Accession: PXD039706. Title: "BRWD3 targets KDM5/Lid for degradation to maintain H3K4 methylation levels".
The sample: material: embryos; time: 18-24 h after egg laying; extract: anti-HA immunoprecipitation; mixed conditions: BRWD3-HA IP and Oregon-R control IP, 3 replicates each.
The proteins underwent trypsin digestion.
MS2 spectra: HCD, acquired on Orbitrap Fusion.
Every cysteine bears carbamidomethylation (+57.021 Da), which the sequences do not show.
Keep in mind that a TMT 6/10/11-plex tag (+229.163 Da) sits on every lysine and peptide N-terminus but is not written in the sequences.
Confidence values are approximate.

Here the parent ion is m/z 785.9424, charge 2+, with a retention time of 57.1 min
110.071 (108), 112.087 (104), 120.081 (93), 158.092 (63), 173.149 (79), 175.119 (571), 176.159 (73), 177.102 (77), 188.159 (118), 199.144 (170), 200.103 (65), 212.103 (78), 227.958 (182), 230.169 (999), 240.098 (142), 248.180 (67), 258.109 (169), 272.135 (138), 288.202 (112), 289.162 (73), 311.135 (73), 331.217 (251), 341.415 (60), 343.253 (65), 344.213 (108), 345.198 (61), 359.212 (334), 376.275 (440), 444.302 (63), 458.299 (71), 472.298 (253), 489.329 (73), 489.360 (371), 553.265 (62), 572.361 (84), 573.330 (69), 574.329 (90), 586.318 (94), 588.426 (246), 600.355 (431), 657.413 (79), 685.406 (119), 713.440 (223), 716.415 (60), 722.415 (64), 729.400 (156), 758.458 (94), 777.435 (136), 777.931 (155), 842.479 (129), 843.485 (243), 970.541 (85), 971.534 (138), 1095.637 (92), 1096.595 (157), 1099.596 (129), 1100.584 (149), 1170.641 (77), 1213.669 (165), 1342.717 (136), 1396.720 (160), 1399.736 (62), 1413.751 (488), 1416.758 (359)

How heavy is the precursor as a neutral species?
It is 1569.870 Da, since (m/z − 1.00728) × 2 gives that value.

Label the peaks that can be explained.
tag ion (230.169) | y1 (175.119) | b3 (600.355) | b1 (359.212) | b2 (472.298) | a1 (331.217) | b4 (713.440) | y6 (729.400) | precursor-NH3++ 13C (777.931) | y2-NH3 (272.135) | y8 (971.534) | precursor-NH3++ (777.435) | b5 (842.479) | y9 (1099.596) | imm R-NH3 (112.087) | b6 (970.541) | a3 (572.361) | y2 (289.162) | y1-NH3 (158.092) | a2 (444.302)

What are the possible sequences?
ELQLEQQALNR
Confidence in the match: near certain, 99%

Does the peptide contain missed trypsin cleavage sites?
None were missed.